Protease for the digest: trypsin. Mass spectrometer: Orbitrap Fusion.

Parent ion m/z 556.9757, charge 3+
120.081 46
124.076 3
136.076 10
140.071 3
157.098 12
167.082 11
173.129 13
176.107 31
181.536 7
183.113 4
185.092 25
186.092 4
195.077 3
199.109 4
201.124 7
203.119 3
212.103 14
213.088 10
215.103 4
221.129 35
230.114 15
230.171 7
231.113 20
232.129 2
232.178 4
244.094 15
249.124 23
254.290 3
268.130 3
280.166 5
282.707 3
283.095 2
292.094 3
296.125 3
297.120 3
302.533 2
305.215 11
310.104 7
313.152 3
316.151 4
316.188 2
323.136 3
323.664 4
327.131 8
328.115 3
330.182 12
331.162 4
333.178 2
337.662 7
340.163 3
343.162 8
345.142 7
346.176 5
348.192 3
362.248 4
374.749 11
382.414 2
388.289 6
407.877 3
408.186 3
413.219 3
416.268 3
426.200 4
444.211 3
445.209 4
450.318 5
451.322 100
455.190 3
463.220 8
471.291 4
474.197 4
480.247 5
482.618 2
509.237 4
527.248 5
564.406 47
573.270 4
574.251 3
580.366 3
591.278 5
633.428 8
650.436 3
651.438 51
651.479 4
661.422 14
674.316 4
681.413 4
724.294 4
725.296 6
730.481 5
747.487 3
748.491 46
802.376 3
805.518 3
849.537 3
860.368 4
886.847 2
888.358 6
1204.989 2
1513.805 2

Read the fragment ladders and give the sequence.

Charge 3+ and m/z 556.9757 put the neutral mass of the precursor at 1667.905 Da.

The y series is read from the C-terminus and starts from water plus a proton (19.018):
y1 451.322: +432.304 = K(+304.21)
y2 564.406: +113.084 = L/I
y3 651.438: +87.032 = S
y4 748.491: +97.053 = P
y5 849.537: +101.046 = T
Whole peptide (MH+) minus the last y ion: 819.38 = a gap of unknown composition

b ladder, starting at 1.007 for a proton, read from the N-terminus:
b2 249.124: +248.117 = possibly F + T (order not shown)
b3 348.192: +99.068 = V
b4 463.220: +115.028 = D
b5 591.278: +128.058 = Q

The complement of y 849.537 lies 229.10 from b 591.278: possibly Q + T (order not shown)

These steps get as far as [248.117 Da]VDQ[229.10 Da]TPSLK[+304.2071], leaving the gaps open. L is written for L/I.

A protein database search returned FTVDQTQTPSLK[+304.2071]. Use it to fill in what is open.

The gap of 248.117 is FT, calculated 248.116.
The gap of 229.10 is TQ, calculated 229.106.
The peptide's calculated mass is 1667.905 Da.

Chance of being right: 99%
Explained peaks:
- 120.081: F immonium
- 157.098: internal PS-CO
- 167.082: internal PS-H2O
- 173.129: internal TV-CO
- 183.113: internal TV-H2O
- 185.092: internal PS
- 199.109: internal TP
- 201.124: internal TV
- 212.103: internal QT-H2O
- 215.103: internal VD
- 221.129: a(2)
- 230.114: internal QT
- 231.113: b(2)-H2O
- 244.094: internal DQ
- 249.124: b(2)
- 282.707: y(2)^2
- 305.215: whole tag
- 313.152: internal TQT-H2O
- 316.151: internal TVD
- 327.131: internal DQT-H2O
- 330.182: b(3)-H2O
- 331.162: internal TQT
- 343.162: internal VDQ
- 345.142: internal DQT
- 348.192: b(3)
- 374.749: y(4)^2
- 416.268: y(5)-H2O^2
- 444.211: internal TVDQ
- 445.209: b(4)-H2O
- 451.322: y(1)
- 463.220: b(4)
- 564.406: y(2)
- 573.270: b(5)-H2O
- 574.251: b(5)-NH3
- 591.278: b(5)
- 633.428: y(3)-H2O
- 651.438: y(3)
- 674.316: b(6)-H2O
- 730.481: y(4)-H2O
- 748.491: y(4)
- 802.376: b(7)-H2O
- 849.537: y(5)